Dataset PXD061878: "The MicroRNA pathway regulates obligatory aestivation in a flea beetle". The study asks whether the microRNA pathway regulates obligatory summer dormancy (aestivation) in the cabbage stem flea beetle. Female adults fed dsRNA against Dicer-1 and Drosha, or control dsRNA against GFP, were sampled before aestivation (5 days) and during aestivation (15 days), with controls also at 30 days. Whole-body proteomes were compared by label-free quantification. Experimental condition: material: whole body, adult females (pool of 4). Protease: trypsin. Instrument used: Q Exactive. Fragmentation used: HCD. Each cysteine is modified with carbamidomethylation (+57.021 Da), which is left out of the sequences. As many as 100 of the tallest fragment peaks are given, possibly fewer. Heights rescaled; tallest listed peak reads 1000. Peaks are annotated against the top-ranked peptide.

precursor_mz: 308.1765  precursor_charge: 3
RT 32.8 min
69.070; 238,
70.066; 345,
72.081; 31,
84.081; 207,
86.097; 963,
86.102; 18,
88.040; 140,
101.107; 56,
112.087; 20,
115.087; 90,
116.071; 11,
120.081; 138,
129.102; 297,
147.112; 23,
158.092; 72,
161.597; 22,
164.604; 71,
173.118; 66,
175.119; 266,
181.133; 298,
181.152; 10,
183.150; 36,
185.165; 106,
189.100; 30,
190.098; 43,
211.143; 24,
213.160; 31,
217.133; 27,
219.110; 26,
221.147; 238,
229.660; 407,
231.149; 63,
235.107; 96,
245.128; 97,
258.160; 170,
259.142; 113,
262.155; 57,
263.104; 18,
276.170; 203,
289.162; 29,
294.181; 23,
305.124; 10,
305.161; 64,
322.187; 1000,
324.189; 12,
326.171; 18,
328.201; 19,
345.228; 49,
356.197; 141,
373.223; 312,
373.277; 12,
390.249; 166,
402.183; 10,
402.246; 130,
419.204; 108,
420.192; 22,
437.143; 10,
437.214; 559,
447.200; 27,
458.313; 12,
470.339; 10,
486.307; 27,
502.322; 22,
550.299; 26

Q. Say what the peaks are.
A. 70.066: imm. P, 84.081: imm. K-NH3, 86.097: imm. L/I, 88.040: imm. D, 101.107: a1, 112.087: imm. R-NH3, 120.081: imm. F, 158.092: y1-NH3, 161.597: y2²⁺, 175.119: y1, 183.150: internal PI-CO, 211.143: internal PI, 217.133: internal FP-CO, 219.110: y3²⁺, 235.107: internal DF-CO, 245.128: internal FP, 258.160: b2-H2O, 259.142: b2-NH3, 263.104: internal DF, 276.170: b2, 305.161: y2-NH3, 322.187: y2, 326.171: internal PID, 345.228: a3, 356.197: b3-NH3, 373.223: b3, 419.204: y3-H2O, 420.192: y3-NH3, 437.214: y3, 458.313: a4, 486.307: b4, 550.299: y4

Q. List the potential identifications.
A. KFPIDFR
How sure: firm, 99%
Could also be: none

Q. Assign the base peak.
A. The ion y2 gives the peak at m/z 322.187; it corresponds to the last 2 residues (FR), charge 1+.